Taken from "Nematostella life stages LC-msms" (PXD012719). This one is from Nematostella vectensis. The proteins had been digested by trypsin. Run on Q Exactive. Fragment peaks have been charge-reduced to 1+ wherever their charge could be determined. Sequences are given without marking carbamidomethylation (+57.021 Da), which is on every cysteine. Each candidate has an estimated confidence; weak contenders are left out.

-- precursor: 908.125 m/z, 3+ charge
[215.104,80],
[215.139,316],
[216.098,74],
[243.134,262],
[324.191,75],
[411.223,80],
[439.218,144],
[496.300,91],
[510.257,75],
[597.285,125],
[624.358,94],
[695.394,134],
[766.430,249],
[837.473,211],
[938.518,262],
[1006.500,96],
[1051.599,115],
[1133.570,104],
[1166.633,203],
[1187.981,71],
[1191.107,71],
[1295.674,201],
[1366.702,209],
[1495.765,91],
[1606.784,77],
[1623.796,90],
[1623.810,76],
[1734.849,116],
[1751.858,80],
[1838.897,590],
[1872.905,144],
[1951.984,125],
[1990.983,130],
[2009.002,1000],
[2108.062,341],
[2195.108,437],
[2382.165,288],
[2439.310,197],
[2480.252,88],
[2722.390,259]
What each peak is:
496.300,y4+
624.358,y5+
695.394,y6+
766.430,y7+
837.473,y8+
938.518,y9+
1051.599,y10+
1166.633,y11+
1295.674,y12+
1366.702,y13+
1495.765,y14+
1623.810,y15+
1751.858,y16+
1838.897,y17+
1951.984,y18+
2009.002,y19+
2108.062,y20+
2195.108,y21+
1133.570,y22++
2480.252,y24+
243.134,b2+
1606.784,y15-NH3+
1734.849,y16-NH3+
1990.983,y19-H2O+
324.191,b3-H2O+
439.218,b4-H2O+
510.257,b5-H2O+
597.285,b6-H2O+
215.139,a2+
215.104,internal-VD
216.098,internal-SQ
Candidates:
1. ELVDASVGISQQEAEDLTAAAQHALR, confident, 99%
Modified residues: none | Elemental formula: C114H188N34O43 | Calculated monoisotopic mass: 2721.3570 Da | Matched intensity: 83% | Backbone bonds with an ion: 20 of 25 | Source protein: DZF domain-containing protein (NEMVEDRAFT_v1g11096, A7S2H5) | Species: Nematostella vectensis | Measured neutral mass: 2721.353 Da